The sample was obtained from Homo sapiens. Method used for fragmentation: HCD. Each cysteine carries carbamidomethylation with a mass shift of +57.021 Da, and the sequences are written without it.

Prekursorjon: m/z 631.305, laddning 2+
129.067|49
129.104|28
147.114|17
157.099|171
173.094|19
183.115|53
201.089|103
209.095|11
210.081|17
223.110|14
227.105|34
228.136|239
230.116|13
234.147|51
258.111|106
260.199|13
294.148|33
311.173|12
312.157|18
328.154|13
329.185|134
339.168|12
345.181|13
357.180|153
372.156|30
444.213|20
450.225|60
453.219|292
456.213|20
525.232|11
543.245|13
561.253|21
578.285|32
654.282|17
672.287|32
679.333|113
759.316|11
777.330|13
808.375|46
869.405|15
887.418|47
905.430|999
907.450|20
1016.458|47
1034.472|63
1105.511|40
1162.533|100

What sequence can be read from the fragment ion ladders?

Given a precursor m/z of 631.305 and a charge of 2+, the neutral mass equals 1260.595 Da.

y-ion series, C-terminus onward, starting at 19.018 (water plus a proton):
y1 147.114: +128.096 = K
y2 234.147: +87.033 = S
y4 450.225: +216.078 = a gap consistent with D + T, or E + S
y5 578.285: +128.060 = Q
y6 679.333: +101.048 = T
y7 808.375: +129.042 = E
y8 905.430: +97.055 = P
y9 1034.472: +129.042 = E
y10 1105.511: +71.039 = A
y11 1162.533: +57.022 = G
From: last y ion; to: whole peptide (MH+); difference: 99.07 = V

Starting from a proton (1.007), the b series reads from the N-terminus:
b? 157.099: +156.092 = a gap consistent with R, or G + V
b? 228.136: +71.037 = A
b? 357.180: +129.044 = E

So far the sequence reads VGAEPETQ[216.078 Da]SK, with masses in place of the unread parts.

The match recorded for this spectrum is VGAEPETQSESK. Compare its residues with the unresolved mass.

216.078 Da is SE, whose residues add up to 216.075.
The peptide's calculated mass is 1260.583 Da.

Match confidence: 0.99
Explained peaks: 129.07 = int GA; 129.10 = a2; 147.11 = y1; 157.10 = b2; 173.09 = int AE-28; 201.09 = int AE; 209.10 = int EP-18; 227.11 = int EP; 228.14 = b3; 230.12 = int TQ; 234.15 = y2; 258.11 = int GAE; 328.15 = int PET; 329.19 = a4; 339.17 = b4-18; 345.18 = y3-18; 357.18 = b4; 444.21 = y8-18(2+); 450.23 = y4; 453.22 = y8(2+); 456.21 = int PETQ; 543.25 = int PETQS; 561.25 = y5-17; 578.29 = y5; 672.29 = int PETQSE; 679.33 = y6; 808.38 = y7; 887.42 = y8-18; 905.43 = y8; 1016.46 = y9-18; 1034.47 = y9; 1105.51 = y10; 1162.53 = y11